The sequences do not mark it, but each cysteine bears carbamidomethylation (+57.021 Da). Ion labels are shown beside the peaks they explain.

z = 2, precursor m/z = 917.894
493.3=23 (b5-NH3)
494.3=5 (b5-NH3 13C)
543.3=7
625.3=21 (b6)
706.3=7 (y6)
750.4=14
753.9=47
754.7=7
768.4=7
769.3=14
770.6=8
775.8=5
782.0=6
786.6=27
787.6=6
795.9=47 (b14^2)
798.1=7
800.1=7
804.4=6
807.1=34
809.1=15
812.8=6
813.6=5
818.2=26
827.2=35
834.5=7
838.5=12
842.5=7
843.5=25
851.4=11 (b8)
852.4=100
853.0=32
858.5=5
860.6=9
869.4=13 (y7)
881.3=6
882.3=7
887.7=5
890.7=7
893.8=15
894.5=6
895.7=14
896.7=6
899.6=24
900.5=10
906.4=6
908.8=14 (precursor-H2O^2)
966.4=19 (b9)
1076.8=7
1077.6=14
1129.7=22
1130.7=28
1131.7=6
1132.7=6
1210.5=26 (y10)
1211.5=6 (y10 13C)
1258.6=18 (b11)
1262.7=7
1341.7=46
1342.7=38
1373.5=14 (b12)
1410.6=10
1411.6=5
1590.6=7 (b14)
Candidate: LAHSTDPEDYEDGCIL
Est. probability: 0.99
Close rivals: none close
Chemical formula: C77H115N19O31S; Calculated monoisotopic mass: 1833.7727 Da; Matched intensity: 23%; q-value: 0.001; From protein: Sortilin (SORT1, Q99523); Residues: 621-636; Species: Homo sapiens; Stretches of unproven order: L1-D6, P7-E8, G13-C14

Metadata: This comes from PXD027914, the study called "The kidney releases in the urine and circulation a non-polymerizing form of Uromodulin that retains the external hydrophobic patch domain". Taxon: Homo sapiens. Protease for the digest: chymotrypsin. Fragmentation type: CID. Expect fragment mass errors of up to 0.5 m/z.